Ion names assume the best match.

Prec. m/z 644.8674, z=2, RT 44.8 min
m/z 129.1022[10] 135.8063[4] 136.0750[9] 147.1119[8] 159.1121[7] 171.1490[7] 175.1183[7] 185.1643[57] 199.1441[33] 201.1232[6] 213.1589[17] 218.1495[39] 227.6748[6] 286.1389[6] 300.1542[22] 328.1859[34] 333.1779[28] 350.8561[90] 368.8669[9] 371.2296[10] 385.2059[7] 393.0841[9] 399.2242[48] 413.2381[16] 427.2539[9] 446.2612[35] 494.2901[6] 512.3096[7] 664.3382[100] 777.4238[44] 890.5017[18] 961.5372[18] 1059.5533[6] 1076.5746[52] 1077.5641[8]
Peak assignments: {"175.12": "y1", "664.34": "y5", "777.42": "y6", "890.50": "y7", "961.54": "y8", "1076.57": "y9", "213.16": "b2", "328.19": "b3", "399.22": "b4", "512.31": "b5", "1059.55": "y9-NH3", "494.29": "b5-H2O", "185.16": "a2", "371.23": "a4", "286.14": "internal-VDA", "300.15": "internal-DAI", "413.24": "internal-DAII", "136.08": "imm Y"}
ID: IVDAIIPYTQR 99%
Modifications: none; Molecular formula: C59H97N15O17; Monoisotopic mass: 1287.7187 Da; Mass error: +1.2 ppm; Share of listed intensity explained: 60%; Bonds covered: 6 of 10; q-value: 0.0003; From protein: U3 small nucleolar RNA-associated protein 13 (UTP13, Q05946); Taxon: Saccharomyces cerevisiae; Observed mass: 1287.720 Da; Residues whose order the peaks leave open: I1-V2, P7-Q10

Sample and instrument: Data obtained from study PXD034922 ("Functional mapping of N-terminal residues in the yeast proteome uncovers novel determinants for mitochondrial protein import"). The sample comes from Saccharomyces cerevisiae. The digest was prepared with trypsin. MS instrument: Q Exactive | fragmentation: HCD.